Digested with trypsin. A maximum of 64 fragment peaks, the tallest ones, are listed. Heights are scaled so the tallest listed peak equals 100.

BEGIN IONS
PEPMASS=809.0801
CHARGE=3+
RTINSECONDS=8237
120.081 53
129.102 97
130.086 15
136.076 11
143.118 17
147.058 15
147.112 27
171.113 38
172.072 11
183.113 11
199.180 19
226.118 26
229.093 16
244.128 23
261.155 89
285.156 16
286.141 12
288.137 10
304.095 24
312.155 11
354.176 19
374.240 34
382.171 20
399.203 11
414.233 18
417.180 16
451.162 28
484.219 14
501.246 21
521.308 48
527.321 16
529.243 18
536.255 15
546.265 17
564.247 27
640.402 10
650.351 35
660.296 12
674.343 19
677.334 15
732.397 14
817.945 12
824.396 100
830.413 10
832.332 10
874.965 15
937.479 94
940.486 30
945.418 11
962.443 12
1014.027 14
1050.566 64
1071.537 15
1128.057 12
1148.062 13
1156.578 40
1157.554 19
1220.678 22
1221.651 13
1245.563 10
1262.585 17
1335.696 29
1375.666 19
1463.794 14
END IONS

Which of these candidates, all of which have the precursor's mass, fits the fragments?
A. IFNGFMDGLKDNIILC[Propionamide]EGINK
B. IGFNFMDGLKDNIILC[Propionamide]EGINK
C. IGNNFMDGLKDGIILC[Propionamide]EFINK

C fits best. Looking at matched b and y ions, we get 4 for A, 6 for B and 24 for C.

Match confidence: 90%
Peak assignments: 147.112 -> y1, 261.155 -> y2, 374.240 -> y3, 521.308 -> y4, 650.351 -> y5, 824.396 -> y6, 937.479 -> y7, 1050.566 -> y8, 1220.678 -> y10, 1335.696 -> y11, 1463.794 -> y12, 732.397 -> y12(2+), 874.965 -> y15(2+), 940.486 -> y16(2+), 1014.027 -> y17(2+), 1128.057 -> y19(2+), 1156.578 -> y20(2+), 171.113 -> b2, 285.156 -> b3, 399.203 -> b4, 546.265 -> b5, 962.443 -> b9, 1262.585 -> b12, 1375.666 -> b13, 129.102 -> y1-18, 130.086 -> y1-17, 244.128 -> y2-17, 1148.062 -> y20-17(2+), 382.171 -> b4-17, 529.243 -> b5-17, 832.332 -> b8-17, 945.418 -> b9-17, 1245.563 -> b12-17, 143.118 -> a2, 172.072 -> internal GN, 229.093 -> internal NN, 286.141 -> internal DGL, 288.137 -> internal LC[Propionamide], 304.095 -> internal C[Propionamide]E, 414.233 -> internal DGLK, 417.180 -> internal LC[Propionamide]E, 451.162 -> internal C[Propionamide]EF, 564.247 -> internal LC[Propionamide]EF, 120.081 -> immonium F